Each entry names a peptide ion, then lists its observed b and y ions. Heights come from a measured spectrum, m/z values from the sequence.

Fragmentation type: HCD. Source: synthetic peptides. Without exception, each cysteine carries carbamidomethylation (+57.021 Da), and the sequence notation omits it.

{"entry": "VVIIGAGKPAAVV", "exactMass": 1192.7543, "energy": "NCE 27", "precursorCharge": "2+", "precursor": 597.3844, "mz": [118.086, 199.144, 217.155, 312.228, 425.312, 441.774, 456.282, 482.334, 489.311, 498.316, 538.845, 553.371, 584.377, 610.392, 641.398, 712.435, 738.487, 769.457, 882.541, 906.577, 977.614, 995.625, 1076.683], "rel": [8, 97, 14, 100, 14, 4, 18, 4, 6, 5, 2, 2, 3, 1, 18, 14, 1, 88, 38, 1, 15, 17, 4], "ann": ["y1", "b2", "y2", "b3", "b4", "y10 2+", "y5", "b5", "b11 2+", "y11 2+", "b12 2+", "b6", "y6", "b7", "y7", "y8", "b8", "y9", "y10", "b10", "b11", "y11", "b12"]}

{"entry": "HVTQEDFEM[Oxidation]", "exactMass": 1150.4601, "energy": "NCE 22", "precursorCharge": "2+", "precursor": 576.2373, "mz": [166.053, 237.135, 295.096, 338.182, 355.659, 429.193, 442.164, 466.241, 493.714, 557.191, 595.283, 686.234, 710.310, 857.379, 986.421], "rel": [100, 7, 26, 3, 2, 3, 10, 7, 3, 4, 12, 1, 22, 29, 47], "ann": ["y1", "b2", "y2", "b3", "b6 2+", "b7 2+", "y3", "b4", "b8 2+", "y4", "b5", "y5", "b6", "b7", "b8"]}

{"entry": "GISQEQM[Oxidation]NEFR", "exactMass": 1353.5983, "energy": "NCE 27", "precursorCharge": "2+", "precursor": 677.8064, "mz": [171.113, 175.119, 258.145, 322.187, 451.230, 515.246, 549.238, 565.273, 592.754, 649.296, 712.308, 840.367, 969.409, 1097.468, 1184.500], "rel": [48, 57, 18, 85, 26, 15, 16, 44, 74, 12, 53, 74, 100, 43, 63], "ann": ["b2", "y1", "b3", "y2", "y3", "b5", "y8 2+", "y4", "y9 2+", "y10 2+", "y5", "y6", "y7", "y8", "y9"]}

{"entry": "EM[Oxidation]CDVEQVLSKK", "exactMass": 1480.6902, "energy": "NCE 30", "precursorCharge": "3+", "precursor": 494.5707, "mz": [147.113, 238.166, 275.208, 277.085, 287.700, 351.729, 362.240, 416.250, 437.116, 465.785, 475.324, 523.298, 552.143, 574.392, 603.313, 651.211, 676.831, 702.451, 780.254, 831.493, 908.312, 930.562, 1045.589], "rel": [14, 5, 10, 5, 6, 5, 37, 7, 1, 13, 74, 26, 11, 42, 100, 21, 5, 21, 7, 17, 4, 7, 3], "ann": ["y1", "y4 2+", "y2", "b2", "y5 2+", "y6 2+", "y3", "y7 2+", "b3", "y8 2+", "y4", "y9 2+", "b4", "y5", "y10 2+", "b5", "y11 2+", "y6", "b6", "y7", "b7", "y8", "y9"]}

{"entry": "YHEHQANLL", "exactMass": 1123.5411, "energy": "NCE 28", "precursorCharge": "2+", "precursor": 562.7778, "mz": [132.102, 245.186, 301.130, 348.148, 383.667, 430.172, 440.688, 481.246, 497.230, 567.231, 695.290, 766.327, 824.426, 880.370, 993.454], "rel": [4, 12, 13, 5, 11, 3, 100, 3, 43, 6, 7, 10, 3, 34, 8], "ann": ["y1", "y2", "b2", "b5 2+", "b6 2+", "b3", "b7 2+", "y8 2+", "b8 2+", "b4", "b5", "b6", "y7", "b7", "b8"]}

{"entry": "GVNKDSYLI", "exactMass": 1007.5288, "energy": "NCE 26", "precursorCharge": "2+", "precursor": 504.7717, "mz": [132.102, 136.074, 157.097, 245.186, 271.140, 382.682, 399.235, 439.224, 514.262, 601.294, 738.403, 764.357, 852.446, 877.441], "rel": [64, 7, 10, 23, 2, 2, 3, 2, 6, 9, 4, 100, 30, 60], "ann": ["y1", "immonium Y", "b2", "y2", "b3", "b7 2+", "b4", "b8 2+", "b5", "b6", "y6", "b7", "y7", "b8"]}

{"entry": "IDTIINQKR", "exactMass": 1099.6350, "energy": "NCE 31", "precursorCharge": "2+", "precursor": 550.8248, "mz": [175.119, 229.118, 329.703, 330.166, 386.245, 436.769, 443.250, 494.283, 545.315, 658.399, 771.484, 872.531, 987.558], "rel": [100, 37, 7, 44, 10, 68, 9, 55, 61, 98, 27, 38, 39], "ann": ["y1", "b2", "y5 2+", "b3", "y6 2+", "y7 2+", "b4", "y8 2+", "y4", "y5", "y6", "y7", "y8"]}

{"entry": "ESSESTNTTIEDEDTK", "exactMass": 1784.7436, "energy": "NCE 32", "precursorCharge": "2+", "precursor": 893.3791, "mz": [147.113, 217.082, 248.160, 304.114, 363.187, 433.157, 492.230, 520.189, 607.257, 735.279, 736.300, 785.342, 836.327, 849.384, 950.431, 1051.479, 1165.522, 1266.570, 1353.602, 1482.644, 1569.676], "rel": [12, 61, 55, 28, 27, 9, 37, 3, 62, 2, 100, 2, 2, 62, 78, 58, 57, 46, 53, 8, 6], "ann": ["y1", "b2", "y2", "b3", "y3", "b4", "y4", "b5", "y5", "b7", "y6", "y14 2+", "b8", "y7", "y8", "y9", "y10", "y11", "y12", "y13", "y14"]}

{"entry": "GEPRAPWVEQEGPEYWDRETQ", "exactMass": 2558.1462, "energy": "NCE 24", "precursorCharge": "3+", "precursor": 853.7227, "mz": [147.076, 187.071, 248.124, 256.135, 284.124, 440.225, 447.235, 511.262, 511.756, 533.268, 575.786, 612.270, 640.307, 640.781, 648.295, 668.818, 705.302, 717.344, 769.331, 781.865, 794.394, 833.853, 834.374, 863.397, 883.387, 893.463, 956.437, 997.437, 1013.950, 1022.505, 1024.953, 1092.001, 1126.480, 1150.564, 1156.522, 1187.048, 1207.046, 1223.533, 1279.607, 1280.554, 1336.628, 1409.597, 1537.655, 1666.698], "rel": [51, 17, 32, 3, 14, 9, 21, 23, 23, 24, 37, 93, 58, 67, 50, 43, 8, 6, 16, 24, 37, 7, 81, 31, 5, 73, 10, 46, 5, 56, 13, 10, 11, 36, 34, 17, 35, 70, 55, 100, 54, 28, 10, 4], "ann": ["y1", "b2", "y2", "b5 2+", "b3", "b4", "b8 2+", "b5", "b9 2+", "y4", "b10 2+", "y9 2+", "b11 2+", "y10 2+", "y5", "b12 2+", "y11 2+", "b13 2+", "y12 2+", "b14 2+", "b7", "y13 2+", "y6", "b15 2+", "y14 2+", "b8", "b16 2+", "y7", "b17 2+", "b9", "y16 2+", "b18 2+", "y8", "b10", "b19 2+", "y19 2+", "b20 2+", "y9", "b11", "y10", "b12", "y11", "y12", "y13"]}

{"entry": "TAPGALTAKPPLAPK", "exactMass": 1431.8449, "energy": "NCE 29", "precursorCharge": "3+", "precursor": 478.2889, "mz": [147.113, 173.092, 244.166, 311.700, 315.203, 375.747, 398.203, 461.790, 511.287, 518.332, 525.340, 553.850, 582.361, 622.392, 630.887, 666.406, 750.487, 821.524, 922.572, 1035.656, 1163.715], "rel": [7, 36, 47, 39, 9, 2, 1, 5, 15, 4, 14, 9, 36, 79, 100, 1, 11, 13, 22, 4, 2], "ann": ["y1", "b2", "y2", "y6 2+", "y3", "y7 2+", "b5", "y9 2+", "b6", "y10 2+", "y5", "y11 2+", "y12 2+", "y6", "y13 2+", "y14 2+", "y7", "y8", "y9", "y10", "y12"]}